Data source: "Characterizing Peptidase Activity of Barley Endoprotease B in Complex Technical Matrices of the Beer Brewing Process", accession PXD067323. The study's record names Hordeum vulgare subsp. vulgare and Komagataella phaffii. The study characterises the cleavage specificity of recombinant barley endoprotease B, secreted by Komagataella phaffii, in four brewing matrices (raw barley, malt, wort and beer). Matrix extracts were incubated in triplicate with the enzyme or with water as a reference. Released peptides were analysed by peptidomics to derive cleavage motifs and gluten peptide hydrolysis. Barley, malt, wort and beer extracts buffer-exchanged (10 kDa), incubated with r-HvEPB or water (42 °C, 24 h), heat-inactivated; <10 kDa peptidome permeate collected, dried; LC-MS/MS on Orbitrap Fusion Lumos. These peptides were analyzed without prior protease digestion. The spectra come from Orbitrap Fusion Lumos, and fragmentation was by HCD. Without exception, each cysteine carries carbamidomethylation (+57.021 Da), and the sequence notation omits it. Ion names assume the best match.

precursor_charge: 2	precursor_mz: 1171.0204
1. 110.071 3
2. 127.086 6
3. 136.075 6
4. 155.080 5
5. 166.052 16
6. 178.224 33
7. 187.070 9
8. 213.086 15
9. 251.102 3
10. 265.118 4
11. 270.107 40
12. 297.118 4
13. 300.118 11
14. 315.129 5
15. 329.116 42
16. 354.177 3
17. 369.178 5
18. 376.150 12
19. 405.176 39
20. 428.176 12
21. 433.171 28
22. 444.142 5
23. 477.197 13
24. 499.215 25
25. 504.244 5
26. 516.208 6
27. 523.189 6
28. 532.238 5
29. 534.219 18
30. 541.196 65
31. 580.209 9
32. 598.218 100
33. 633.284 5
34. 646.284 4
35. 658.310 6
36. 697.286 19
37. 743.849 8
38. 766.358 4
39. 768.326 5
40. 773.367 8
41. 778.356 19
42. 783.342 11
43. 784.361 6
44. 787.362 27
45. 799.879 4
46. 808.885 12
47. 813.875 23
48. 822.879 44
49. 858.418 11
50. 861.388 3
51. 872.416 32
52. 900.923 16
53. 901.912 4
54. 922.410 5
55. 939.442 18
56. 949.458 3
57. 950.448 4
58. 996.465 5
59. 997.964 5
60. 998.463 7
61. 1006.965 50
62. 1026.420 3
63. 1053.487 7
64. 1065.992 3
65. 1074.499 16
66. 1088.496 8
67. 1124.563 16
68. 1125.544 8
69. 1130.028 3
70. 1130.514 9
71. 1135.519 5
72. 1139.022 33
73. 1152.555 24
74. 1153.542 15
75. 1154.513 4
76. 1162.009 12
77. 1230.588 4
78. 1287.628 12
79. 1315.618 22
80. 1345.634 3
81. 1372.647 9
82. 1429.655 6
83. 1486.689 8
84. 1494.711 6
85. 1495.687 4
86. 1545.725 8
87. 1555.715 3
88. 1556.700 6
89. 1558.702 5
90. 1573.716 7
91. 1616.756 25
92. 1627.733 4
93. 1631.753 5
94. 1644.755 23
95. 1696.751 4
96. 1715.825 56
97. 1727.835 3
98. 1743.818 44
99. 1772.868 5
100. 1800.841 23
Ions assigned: 598.218 -> y5; 541.196 -> y4; 1715.825 -> a18; 1006.965 -> b21++; 822.879 -> b17++; 1743.818 -> b18; 329.116 -> y2; 270.107 -> internal GPD; 1139.022 -> precursor-CH4SO++; 872.416 -> b18++; 433.171 -> internal GPDY; 787.362 -> b16++; 499.215 -> b5; 1616.756 -> a17; 1152.555 -> b11; 1644.755 -> b17; 1800.841 -> b19; 813.875 -> b17-H2O++; 1315.618 -> b12; 778.356 -> b16-H2O++; 697.286 -> y6; 939.442 -> b8; 534.219 -> y5-CH4SO; 1124.563 -> a11; 900.923 -> b19++; 166.052 -> y1; 213.086 -> internal PD; 477.197 -> y4-CH4SO; 1162.009 -> precursor-H2O++; 428.176 -> b4; 376.150 -> internal PDY; 1287.628 -> a12; 783.342 -> b7; 300.118 -> b3; 580.209 -> y5-H2O; 187.070 -> internal GE; 1372.647 -> b13; 1088.496 -> b22++; 1486.689 -> b15; 743.849 -> b15++; 1545.725 -> a16; 1573.716 -> b16; 1053.487 -> b10; 998.463 -> b21-H2O++ iso1; 1429.655 -> b14; 127.086 -> internal GP-CO; 523.189 -> y4-H2O; 136.075 -> imm Y; 658.310 -> b12++; 1556.700 -> b16-NH3; 155.080 -> internal GP; 315.129 -> internal GEQ; 1558.702 -> y16; 922.410 -> b8-NH3; 633.284 -> y6-CH4SO; 1135.519 -> b11-NH3; 444.142 -> y3; 996.465 -> b9; 1631.753 -> y17-CH4SO; 369.178 -> internal VGPD; 768.326 -> y7; 997.964 -> b21-H2O++; 1627.733 -> b17-NH3; 297.118 -> internal GEQ-H2O; 265.118 -> y2-CH4SO; 646.284 -> b6; 1026.420 -> y11; 110.071 -> imm H; 1555.715 -> b16-H2O; 949.458 -> b20++
Best hit: [Acetyl]-AGEQAFHRGGVYGGGSAVGPDYM[Oxidation], high, 99%
Calculated mass: 2340.0229 Da; Error: +1.4 ppm; From protein: Oleosin (LOC123396135, F2E8X4); Organism: Hordeum vulgare; Neutral mass: 2340.026 Da